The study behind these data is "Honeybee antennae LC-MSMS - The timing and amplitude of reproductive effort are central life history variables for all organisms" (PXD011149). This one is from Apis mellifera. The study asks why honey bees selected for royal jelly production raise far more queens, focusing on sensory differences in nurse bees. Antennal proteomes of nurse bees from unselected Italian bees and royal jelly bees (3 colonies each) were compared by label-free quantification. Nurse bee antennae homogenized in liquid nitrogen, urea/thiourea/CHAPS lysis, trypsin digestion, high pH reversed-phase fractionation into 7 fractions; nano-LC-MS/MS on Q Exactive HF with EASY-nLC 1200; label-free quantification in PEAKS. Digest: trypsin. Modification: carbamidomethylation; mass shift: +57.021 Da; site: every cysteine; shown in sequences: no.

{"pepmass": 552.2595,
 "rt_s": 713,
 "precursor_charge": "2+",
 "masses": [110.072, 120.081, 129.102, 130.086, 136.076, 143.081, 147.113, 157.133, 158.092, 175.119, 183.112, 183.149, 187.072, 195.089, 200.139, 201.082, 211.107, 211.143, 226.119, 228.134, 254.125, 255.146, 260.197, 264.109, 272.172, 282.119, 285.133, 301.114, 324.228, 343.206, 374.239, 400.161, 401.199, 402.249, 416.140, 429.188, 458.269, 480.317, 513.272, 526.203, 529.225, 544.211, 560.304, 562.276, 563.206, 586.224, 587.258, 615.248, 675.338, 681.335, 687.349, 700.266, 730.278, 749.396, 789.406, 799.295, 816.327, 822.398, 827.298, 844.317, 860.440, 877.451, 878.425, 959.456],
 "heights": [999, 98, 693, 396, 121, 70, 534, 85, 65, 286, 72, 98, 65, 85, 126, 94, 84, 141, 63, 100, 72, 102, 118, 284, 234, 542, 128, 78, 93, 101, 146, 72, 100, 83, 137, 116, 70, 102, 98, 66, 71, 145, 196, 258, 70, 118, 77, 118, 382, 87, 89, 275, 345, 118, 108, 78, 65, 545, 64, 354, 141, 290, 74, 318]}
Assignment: SGHFDADNIK, near certain, 99%
PTMs: none; Error: +0.1 ppm; Intensity explained: 62%; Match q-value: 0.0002; Protein match: Spectrin alpha chain isoform X1 (551291, A0A7M7IGA1); Residues whose order the peaks leave open: S1-G2
Explained peaks: 110.072 immonium H; 120.081 immonium F; 129.102 y1-H2O+; 130.086 y1-NH3+; 147.113 y1+; 187.072 int(DA); 195.089 int(GH); 200.139 int(NI-CO); 228.134 int(NI); 254.125 a3+; 260.197 y2+; 264.109 b3-H2O+; 282.119 b3+; 285.133 int(HF); 301.114 int(ADN); 374.239 y3+; 400.161 int(HFD); 416.140 int(DADN); 429.188 b4+; 526.203 b5-H2O+; 544.211 b5+; 560.304 y5+; 587.258 a6+; 615.248 b6+; 730.278 b7+; 816.327 a8+; 822.398 y7+; 827.298 b8-NH3+; 844.317 b8+; 959.456 y8+